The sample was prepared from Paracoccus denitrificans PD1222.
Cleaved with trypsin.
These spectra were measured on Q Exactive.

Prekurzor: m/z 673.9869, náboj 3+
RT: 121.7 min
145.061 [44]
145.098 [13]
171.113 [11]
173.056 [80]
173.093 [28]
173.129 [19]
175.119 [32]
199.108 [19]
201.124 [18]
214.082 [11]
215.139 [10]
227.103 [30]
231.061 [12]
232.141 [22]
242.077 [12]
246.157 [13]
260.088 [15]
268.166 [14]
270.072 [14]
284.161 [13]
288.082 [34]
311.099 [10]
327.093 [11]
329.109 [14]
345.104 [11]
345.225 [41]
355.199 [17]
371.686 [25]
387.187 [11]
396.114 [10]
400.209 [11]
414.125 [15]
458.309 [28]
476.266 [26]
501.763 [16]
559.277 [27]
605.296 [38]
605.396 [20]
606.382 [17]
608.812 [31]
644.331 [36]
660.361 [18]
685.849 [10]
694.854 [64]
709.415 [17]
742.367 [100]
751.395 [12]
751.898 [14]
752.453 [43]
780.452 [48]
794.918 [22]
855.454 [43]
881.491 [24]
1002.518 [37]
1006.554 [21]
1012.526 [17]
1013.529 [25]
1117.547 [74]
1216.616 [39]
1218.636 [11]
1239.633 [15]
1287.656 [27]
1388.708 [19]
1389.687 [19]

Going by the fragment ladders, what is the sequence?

Neutral mass 2018.939 Da (precursor m/z 673.9869, 3+).

In the y series, reading runs from the C-terminus and begins at water plus a proton (19.018):
y1 175.119: +156.101 = R
y2 232.141: +57.022 = G
y3 345.225: +113.084 = L/I
y4 476.266: +131.041 = M
y6 742.367: +266.101 = maybe E + H; order not shown
y7 855.454: +113.087 = L/I
y8 1002.518: +147.064 = F
y9 1117.547: +115.029 = D
y10 1216.616: +99.069 = V
y11 1287.656: +71.040 = A
y12 1388.708: +101.052 = T
Between the last y ion and the whole peptide (MH+): 631.24 = an unresolved gap

From a start of one proton (1.007), the b ions read from the N-terminal end:
b2 173.056: +172.049 = maybe D + G; order not shown
b3 288.082: +115.026 = D
b4 345.104: +57.022 = G

Given the precursor mass, the b ion at 345.104 and the y ion at 1388.708 break bonds that are 287.14 apart: maybe M + R, or T + W; order not shown

So far the sequence reads <gap 172.049>DG<gap 287.14>TAVDFL<gap 266.101>MLGR, with masses in place of the unread parts. L is written for L/I.

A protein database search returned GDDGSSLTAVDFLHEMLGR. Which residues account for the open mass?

The gap of 172.049 is GD, calculated 172.048.
The gap of 287.14 is SSL, calculated 287.148.
The gap of 266.101 is HE, calculated 266.102.
Its calculated mass is 2018.937 Da, and the precursor gives 2018.939.

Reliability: 99%
Fragment matches: y1 = 175.12; y2 = 232.14; y3 = 345.23; y4 = 476.27; y6 = 742.37; y6++ = 371.69; y7 = 855.45; y8 = 1002.52; y8++ = 501.76; y9 = 1117.55; y9++ = 559.28; y10 = 1216.62; y10++ = 608.81; y11 = 1287.66; y11++ = 644.33; y12 = 1388.71; y12++ = 694.85; y13++ = 751.40; y14++ = 794.92; b2 = 173.06; b3 = 288.08; b4 = 345.10; y12-H2O++ = 685.85; b3-H2O = 270.07; b4-H2O = 327.09; b5-H2O = 414.13; a2 = 145.06; a3 = 260.09; int(TA-CO) = 145.10; int(AV) = 171.11; int(TA) = 173.09; int(SL-CO) = 173.13; int(SL) = 201.12; int(LT) = 215.14; int(DD) = 231.06; int(TAVD) = 387.19; y13++ iso1 = 751.90
Probable second peptide in the scan: GWRPIVAPEMEFFLVAR [z=3] - y2 = 246.16; b3 = 400.21; y4 = 458.31; b6 = 709.42; b7 = 780.45; y7 = 881.49; b9 = 1006.55; y8 = 1012.53